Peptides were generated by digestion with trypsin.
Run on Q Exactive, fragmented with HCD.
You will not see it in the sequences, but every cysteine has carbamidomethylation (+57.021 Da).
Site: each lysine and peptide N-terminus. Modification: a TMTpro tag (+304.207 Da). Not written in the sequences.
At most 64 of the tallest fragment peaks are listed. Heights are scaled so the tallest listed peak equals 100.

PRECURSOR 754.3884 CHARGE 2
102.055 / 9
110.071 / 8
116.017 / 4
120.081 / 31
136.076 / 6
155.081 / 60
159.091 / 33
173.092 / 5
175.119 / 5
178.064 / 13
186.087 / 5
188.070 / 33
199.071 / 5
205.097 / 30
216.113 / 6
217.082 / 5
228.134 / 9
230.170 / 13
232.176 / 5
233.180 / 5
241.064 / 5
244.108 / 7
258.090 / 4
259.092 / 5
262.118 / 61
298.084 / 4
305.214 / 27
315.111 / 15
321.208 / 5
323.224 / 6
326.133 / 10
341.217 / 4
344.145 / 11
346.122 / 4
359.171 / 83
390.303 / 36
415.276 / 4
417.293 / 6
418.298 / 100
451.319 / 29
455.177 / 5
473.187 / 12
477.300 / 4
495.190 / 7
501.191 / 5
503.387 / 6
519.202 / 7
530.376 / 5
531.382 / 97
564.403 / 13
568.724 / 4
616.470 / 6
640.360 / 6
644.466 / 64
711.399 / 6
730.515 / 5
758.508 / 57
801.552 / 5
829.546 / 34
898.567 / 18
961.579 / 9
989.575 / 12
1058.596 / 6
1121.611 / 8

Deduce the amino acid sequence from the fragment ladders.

Neutral mass 1506.762 Da (precursor m/z 754.3884, 2+).

Beginning at water plus a proton (19.018), read the y ions from the C-terminus:
y1 205.097: +186.079 = W
y2 262.118: +57.021 = G
y3 359.171: +97.053 = P
y4 519.202: +160.031 = C(+57.02)
The last y ion falls 988.57 short of MH+, which corresponds to residues not identified by this step

b series (read from the N-terminus; start 1.007, a proton):
b1 418.298: +417.291 = L/I with the terminal +304.21
b2 531.382: +113.084 = L/I
b3 644.466: +113.084 = L/I
b4 758.508: +114.042 = N
b5 829.546: +71.038 = A
b6 989.575: +160.029 = C(+57.02)

For the matched peptide, ILLNACCPGW, the calculated mass is 1506.765 Da. The mass differences alone cannot distinguish L from I.

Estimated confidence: near certain
Peak assignments:
- internal PG, 155.081
- imm. W, 159.091
- internal NA, 186.087
- y1, 205.097
- internal LN, 228.134
- y2-H2O, 244.108
- internal CP, 258.090
- y2, 262.118
- cleaved tag, 305.214
- internal CPG, 315.111
- internal LLN, 341.217
- y3, 359.171
- a1, 390.303
- b1, 418.298
- y4-H2O, 501.191
- a2, 503.387
- y4, 519.202
- b2, 531.382
- a3, 616.470
- b3, 644.466
- a4, 730.515
- b4, 758.508
- a5, 801.552
- b5, 829.546
- a6, 961.579
- b6, 989.575